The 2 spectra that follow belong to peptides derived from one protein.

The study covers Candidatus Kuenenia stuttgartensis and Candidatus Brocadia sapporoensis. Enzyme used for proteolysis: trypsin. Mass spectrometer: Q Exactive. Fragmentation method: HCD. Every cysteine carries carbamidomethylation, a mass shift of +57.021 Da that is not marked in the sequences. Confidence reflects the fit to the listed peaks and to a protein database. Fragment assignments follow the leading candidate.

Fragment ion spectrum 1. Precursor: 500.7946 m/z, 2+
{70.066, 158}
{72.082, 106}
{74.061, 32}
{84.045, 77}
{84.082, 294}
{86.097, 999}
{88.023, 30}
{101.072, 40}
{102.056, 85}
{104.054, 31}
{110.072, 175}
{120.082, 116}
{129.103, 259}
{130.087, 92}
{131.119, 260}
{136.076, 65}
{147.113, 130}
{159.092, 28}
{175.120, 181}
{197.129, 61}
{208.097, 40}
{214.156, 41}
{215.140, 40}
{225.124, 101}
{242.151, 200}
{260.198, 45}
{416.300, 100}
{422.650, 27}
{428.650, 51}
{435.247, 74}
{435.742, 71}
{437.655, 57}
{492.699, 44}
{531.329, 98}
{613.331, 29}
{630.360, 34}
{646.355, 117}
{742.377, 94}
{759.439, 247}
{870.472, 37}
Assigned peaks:
175.120 → y1 +R
416.300 → y3 +IK
531.329 → y4 +D
646.355 → y5 +D
759.439 → y6 +I
242.151 → b2 +LQ
870.472 → y7-NH3
435.247 → y7-H2O++
435.742 → y7-NH3++
225.124 → b2-NH3
214.156 → a2
84.045 → Q-NH3 immonium
84.082 → K-NH3 immonium
86.097 → L/I immonium
101.072 → Q immonium
Candidate: LQIDDIKR 0.99

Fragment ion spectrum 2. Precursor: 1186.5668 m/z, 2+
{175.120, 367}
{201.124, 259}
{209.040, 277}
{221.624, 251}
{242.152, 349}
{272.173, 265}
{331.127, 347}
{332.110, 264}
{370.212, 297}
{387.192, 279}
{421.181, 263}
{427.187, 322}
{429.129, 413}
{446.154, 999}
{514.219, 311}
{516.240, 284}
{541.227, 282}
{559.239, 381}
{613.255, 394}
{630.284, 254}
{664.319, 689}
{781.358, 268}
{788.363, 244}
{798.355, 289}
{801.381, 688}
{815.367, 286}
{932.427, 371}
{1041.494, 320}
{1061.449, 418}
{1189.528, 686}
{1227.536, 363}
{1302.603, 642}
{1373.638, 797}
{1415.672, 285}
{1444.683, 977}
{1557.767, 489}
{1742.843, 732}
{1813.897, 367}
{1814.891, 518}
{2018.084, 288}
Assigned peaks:
664.319 → y6
801.381 → y7 +H
932.427 → y8 +M
1061.449 → y9 +E
1189.528 → y10 +Q
1302.603 → y11 +L
1373.638 → y12 +A
1444.683 → y13 +A
1557.767 → y14 +I
1742.843 → y16 +GQ
1813.897 → y17 +A
331.127 → b3 +NSE
446.154 → b4 +D
559.239 → b5 +L
630.284 → b6 +A
815.367 → b8 +GQ
387.192 → y3-H2O
429.129 → b4-NH3
541.227 → b5-H2O
613.255 → b6-NH3
242.152 → int. QI
332.110 → int. SED
370.212 → int. LAGQ
1814.891 → y17 13C
Candidate: NSEDLAGQIAALQEMHSATEEK 0.99

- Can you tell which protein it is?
  Exonuclease SbcC (KsCSTR_07100, Q1PZM2, Kuenenia stuttgartiensis).

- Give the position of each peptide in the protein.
  NSEDLAGQIAALQEMHSATEEK (133-154), LQIDDIKR (157-164).

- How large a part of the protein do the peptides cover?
  The covered part amounts to 30 of 269 residues (11%).